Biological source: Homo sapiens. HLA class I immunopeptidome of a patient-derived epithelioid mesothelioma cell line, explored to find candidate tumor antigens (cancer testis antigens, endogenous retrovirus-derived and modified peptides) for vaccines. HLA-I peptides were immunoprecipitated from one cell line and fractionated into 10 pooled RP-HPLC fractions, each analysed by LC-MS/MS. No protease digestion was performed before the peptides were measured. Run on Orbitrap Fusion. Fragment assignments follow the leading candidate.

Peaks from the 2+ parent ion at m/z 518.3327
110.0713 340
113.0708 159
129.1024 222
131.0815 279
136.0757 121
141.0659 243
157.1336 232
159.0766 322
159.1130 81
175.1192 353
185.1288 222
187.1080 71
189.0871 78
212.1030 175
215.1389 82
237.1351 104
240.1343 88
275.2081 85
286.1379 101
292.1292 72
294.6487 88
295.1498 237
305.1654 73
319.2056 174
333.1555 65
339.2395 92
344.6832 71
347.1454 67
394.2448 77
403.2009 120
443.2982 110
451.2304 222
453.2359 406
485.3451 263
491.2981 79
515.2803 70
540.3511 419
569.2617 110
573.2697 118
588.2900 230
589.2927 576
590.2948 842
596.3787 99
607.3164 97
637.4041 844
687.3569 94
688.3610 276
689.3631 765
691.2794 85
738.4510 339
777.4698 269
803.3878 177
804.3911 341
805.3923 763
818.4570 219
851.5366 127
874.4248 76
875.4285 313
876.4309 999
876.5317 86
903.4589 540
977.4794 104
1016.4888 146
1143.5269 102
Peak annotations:
y2: 275.21
y4: 443.30
y5: 540.35
y6: 637.40
y6²⁺: 319.21
y7: 738.45
y8: 851.54
b2: 185.13
y1-H2O: 129.10
a2: 157.13
ID: AIITPPPAKK (prob. 99%)
Chemical formula: C49H86N12O12
Error: +2.0 ppm
Intensity explained: 19%
Precursor neutral mass: 1034.651 Da